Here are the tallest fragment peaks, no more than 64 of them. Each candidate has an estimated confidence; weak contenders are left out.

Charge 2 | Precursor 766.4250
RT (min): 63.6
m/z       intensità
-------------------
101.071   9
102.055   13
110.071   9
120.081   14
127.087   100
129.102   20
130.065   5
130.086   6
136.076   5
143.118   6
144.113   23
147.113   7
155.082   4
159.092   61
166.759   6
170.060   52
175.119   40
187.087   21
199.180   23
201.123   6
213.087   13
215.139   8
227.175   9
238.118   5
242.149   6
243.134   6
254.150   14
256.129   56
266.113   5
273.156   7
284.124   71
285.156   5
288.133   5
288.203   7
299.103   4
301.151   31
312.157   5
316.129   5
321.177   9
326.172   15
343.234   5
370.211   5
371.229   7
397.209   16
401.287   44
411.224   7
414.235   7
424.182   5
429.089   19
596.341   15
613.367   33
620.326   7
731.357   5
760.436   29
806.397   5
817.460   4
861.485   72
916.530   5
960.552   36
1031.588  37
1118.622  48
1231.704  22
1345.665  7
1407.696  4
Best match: (+43.01)-KELSAVTFPDIIR
Estimated confidence: near certain, 99%
Formula: C69H114N18O21
Theoretical neutral mass: 1530.8406 Da
Precursor mass error: -3.4 ppm
Share of listed intensity explained: 56%
Bond coverage: 10 of 12
From protein: Signal transducer and activator of transcription 1-alpha/beta (STAT1, P42224)
Protein positions: 637-649
Organism: Homo sapiens
Observed mass: 1530.835 Da
Order not fixed by the main ion series: K1-E2, P9-D10
Marked peaks: y1 175.119, y2 288.203, y3 401.287, y5 613.367, y6 760.436, y7 861.485, y8 960.552, y9 1031.588, y10 1118.622, y11 1231.704, b2 301.151, b3 414.235, y5-NH3 596.341, b2-NH3 284.124, b3-NH3 397.209, a1 144.113, a2 273.156, II-CO internal 199.180, LS internal 201.123, PD internal 213.087, EL-CO internal 215.139, II internal 227.175, EL internal 243.134, PDI internal 326.172, LSAV internal 371.229, imm E 102.055, imm F 120.081

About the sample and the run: Taxon: Homo sapiens. Conditions of this sample: clinical group: histologically normal; time: adult; material: monocytes; extract: SDS-PAGE gel protein fractionation; method: gel fractionation, LTQ Orbitrap Velos; fraction: 29. Proteins were proteolysed with trypsin. MS2 fragmentation method: HCD.